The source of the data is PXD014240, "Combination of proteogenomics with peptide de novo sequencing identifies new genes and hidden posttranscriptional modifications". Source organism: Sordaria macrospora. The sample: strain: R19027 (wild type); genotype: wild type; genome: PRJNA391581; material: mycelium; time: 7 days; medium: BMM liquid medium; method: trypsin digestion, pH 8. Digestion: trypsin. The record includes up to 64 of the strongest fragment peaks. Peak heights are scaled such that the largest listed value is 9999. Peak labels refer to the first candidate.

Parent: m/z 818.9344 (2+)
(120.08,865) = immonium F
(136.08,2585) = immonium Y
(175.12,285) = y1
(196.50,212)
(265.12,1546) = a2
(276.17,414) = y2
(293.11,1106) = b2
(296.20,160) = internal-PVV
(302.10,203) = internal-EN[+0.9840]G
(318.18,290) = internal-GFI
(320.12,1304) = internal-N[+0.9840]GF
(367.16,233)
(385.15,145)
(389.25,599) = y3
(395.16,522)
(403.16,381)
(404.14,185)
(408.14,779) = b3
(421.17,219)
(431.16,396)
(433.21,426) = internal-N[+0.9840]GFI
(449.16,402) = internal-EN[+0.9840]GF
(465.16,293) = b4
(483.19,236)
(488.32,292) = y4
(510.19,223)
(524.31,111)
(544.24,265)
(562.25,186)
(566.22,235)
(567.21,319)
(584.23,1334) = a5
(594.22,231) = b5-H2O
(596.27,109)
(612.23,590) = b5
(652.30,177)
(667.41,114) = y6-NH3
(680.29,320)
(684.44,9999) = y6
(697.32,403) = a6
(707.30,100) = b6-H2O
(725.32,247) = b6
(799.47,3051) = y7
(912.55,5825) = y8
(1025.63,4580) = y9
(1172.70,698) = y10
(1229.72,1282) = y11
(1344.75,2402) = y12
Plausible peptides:
#1 YEN[+0.9840]GFILDPVVITR	99%
PTMs: deamidation on N3 | Calculated mass: 1635.8508 Da | Precursor error: +2.1 ppm | Matched intensity: 90% | Bonds covered: 11 of 13 | Species: Sordaria macrospora